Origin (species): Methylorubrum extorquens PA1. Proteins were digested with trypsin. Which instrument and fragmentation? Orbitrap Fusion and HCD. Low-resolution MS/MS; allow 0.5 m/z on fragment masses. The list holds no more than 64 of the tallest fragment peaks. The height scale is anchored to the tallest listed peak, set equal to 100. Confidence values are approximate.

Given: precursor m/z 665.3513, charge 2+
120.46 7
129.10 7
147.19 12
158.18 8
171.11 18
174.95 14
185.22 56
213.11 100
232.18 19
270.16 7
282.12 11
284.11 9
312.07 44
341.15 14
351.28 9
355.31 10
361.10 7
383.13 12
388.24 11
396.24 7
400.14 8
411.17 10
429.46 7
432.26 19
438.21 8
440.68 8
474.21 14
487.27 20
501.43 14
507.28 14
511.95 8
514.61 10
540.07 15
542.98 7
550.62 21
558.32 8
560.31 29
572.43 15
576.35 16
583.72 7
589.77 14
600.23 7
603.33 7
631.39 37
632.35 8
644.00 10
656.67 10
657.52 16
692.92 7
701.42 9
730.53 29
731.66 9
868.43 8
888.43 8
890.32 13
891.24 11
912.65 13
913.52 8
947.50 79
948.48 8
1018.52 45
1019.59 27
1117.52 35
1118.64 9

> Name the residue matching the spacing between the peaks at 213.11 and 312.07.
Here the gap is 98.96, a match for valine (V) with its residue mass of 99.07.

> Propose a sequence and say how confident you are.
IVVAGC[Carbamidomethyl]VAQAEGR (prob. 0.99)

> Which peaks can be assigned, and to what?
158.18: y1-NH3, 185.22: a2, 213.11: b2, 232.18: y2, 312.07: b3, 355.31: a4, 361.10: y3, 432.26: y4, 474.21: y9(2+), 560.31: y5, 631.39: y6, 632.35: y6 M+1, 656.67: prec-H2O(2+), 730.53: y7, 731.66: y7 M+1, 890.32: y8, 947.50: y9, 948.48: y9 M+1, 1018.52: y10, 1019.59: y10 M+1, 1117.52: y11, 1118.64: y11 M+1

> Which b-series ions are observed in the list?
b2 and b3.

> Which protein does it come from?
tRNA-2-methylthio-N(6)-dimethylallyladenosine synthase (miaB, A9VYZ9), residues 80 to 92.

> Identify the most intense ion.
At m/z 213.11 the ion is b2, which denotes the first 2 residues (IV), charge 1+.